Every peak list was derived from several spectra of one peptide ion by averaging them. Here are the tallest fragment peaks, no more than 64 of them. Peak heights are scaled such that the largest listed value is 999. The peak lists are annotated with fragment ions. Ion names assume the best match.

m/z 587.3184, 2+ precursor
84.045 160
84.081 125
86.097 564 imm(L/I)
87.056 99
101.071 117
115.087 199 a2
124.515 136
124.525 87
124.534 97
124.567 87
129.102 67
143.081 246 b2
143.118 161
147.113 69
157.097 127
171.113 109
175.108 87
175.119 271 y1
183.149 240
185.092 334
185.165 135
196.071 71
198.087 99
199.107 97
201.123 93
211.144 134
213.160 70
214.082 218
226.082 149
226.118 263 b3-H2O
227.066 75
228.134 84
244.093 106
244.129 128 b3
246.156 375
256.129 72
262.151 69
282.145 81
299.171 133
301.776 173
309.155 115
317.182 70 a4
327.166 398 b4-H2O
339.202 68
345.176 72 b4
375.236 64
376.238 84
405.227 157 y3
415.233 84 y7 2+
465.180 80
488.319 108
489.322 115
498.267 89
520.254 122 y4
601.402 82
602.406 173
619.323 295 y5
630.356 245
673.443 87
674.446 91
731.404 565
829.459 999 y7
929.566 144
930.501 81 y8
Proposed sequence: AATTPIVDMVR
ID confidence: 99%
Formula: C50H88N14O16S | Monoisotopic mass: 1172.6223 Da | Cleavages seen: 7 of 10 | Taxon: Escherichia coli

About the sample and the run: Organism of origin: Escherichia coli. Ion dissociation was performed by HCD.